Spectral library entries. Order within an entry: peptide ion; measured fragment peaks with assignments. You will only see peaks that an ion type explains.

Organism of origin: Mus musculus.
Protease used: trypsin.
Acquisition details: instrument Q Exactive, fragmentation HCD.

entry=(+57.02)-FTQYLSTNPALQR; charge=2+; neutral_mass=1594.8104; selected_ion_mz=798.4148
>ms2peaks
mz:120.081 ab:32 imm. F
mz:136.076 ab:8 imm. Y
mz:169.097 ab:2 PA internal
mz:175.119 ab:12 y1
mz:177.102 ab:100 a1
mz:212.103 ab:4 NP internal
mz:230.114 ab:7 TQ internal
mz:264.135 ab:8 QY-CO internal
mz:278.150 ab:10 a2
mz:286.151 ab:4 y2-NH3
mz:288.134 ab:34 b2-H2O
mz:292.129 ab:4 QY internal
mz:303.178 ab:9 y2
mz:306.144 ab:13 b2
mz:393.176 ab:5 TQY internal
mz:405.210 ab:3 QYL internal
mz:416.193 ab:23 b3-H2O
mz:416.261 ab:5 y3
mz:434.203 ab:19 b3
mz:567.323 ab:7 y5-NH3
mz:584.353 ab:29 y5
mz:597.267 ab:15 b4
mz:681.368 ab:6 y6-NH3
mz:698.394 ab:16 y6
mz:710.346 ab:2 b5
mz:869.451 ab:3 y8-NH3
mz:886.474 ab:63 y8
mz:981.551 ab:3 y9-H2O
mz:999.557 ab:39 y9
mz:1162.621 ab:41 y10
mz:1273.654 ab:7 y11-NH3
mz:1290.683 ab:25 y11
mz:1391.727 ab:9 y12
How sure: 85%